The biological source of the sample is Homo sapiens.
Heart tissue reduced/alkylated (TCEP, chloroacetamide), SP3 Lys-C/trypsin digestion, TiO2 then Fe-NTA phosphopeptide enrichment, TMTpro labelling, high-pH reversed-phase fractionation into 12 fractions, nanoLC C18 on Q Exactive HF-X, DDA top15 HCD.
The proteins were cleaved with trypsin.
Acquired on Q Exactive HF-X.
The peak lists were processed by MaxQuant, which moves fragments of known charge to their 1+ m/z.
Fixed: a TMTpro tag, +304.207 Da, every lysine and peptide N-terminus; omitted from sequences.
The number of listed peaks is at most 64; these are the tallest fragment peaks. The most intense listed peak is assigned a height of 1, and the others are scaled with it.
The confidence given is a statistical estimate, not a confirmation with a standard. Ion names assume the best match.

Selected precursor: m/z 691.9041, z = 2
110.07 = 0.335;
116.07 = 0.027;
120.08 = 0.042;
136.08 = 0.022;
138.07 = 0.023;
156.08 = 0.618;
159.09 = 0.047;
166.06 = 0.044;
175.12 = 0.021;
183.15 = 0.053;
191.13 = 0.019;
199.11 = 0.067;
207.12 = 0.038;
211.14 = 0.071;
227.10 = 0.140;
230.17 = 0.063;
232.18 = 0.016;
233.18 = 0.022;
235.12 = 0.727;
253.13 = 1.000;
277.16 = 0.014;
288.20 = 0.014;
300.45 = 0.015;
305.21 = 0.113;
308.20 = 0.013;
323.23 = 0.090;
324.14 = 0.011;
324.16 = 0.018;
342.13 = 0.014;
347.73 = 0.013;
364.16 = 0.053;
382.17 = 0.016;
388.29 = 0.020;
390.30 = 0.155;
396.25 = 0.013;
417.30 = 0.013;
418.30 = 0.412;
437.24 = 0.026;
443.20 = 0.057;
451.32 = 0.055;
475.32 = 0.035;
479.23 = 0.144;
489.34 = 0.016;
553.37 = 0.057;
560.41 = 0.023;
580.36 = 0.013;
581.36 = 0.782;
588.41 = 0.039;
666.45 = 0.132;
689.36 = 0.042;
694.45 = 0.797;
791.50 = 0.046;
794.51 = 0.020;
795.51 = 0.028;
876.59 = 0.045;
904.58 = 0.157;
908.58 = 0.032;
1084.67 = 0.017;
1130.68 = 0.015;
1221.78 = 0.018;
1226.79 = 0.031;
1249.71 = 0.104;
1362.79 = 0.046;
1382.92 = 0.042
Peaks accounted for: [(110.07, "imm. H"), (136.08, "imm. Y"), (138.07, "y1-H2O+"), (156.08, "y1+"), (183.15, "internal IP-CO"), (199.11, "internal PE-CO"), (211.14, "internal IP"), (227.10, "internal PE"), (235.12, "y2-H2O+"), (253.13, "y2+"), (277.16, "internal YI"), (305.21, "tag ion"), (308.20, "internal PLP"), (324.16, "internal PEP"), (364.16, "y3-H2O+"), (382.17, "y3+"), (390.30, "a1+"), (418.30, "b1+"), (437.24, "internal PLPE"), (479.23, "y4+"), (553.37, "a2+"), (581.36, "b2+"), (666.45, "a3+"), (689.36, "y6+"), (694.45, "b3+"), (791.50, "b4+"), (876.59, "a5+"), (904.58, "b5+"), (1130.68, "b7+")]
Potential peptides: {"IYIPLPEPH": "99%"}
Molecular formula: C61[13C]7H104N12[15N]2O16; Monoisotopic mass: 1381.7930 Da; Mass error: +0.4 ppm; Bonds covered: 8 of 8; Protein: Vacuolar protein sorting-associated protein 4B (VPS4B, O75351); Protein's organism: Homo sapiens; Observed mass: 1381.794 Da; Order not shown by the fragments: none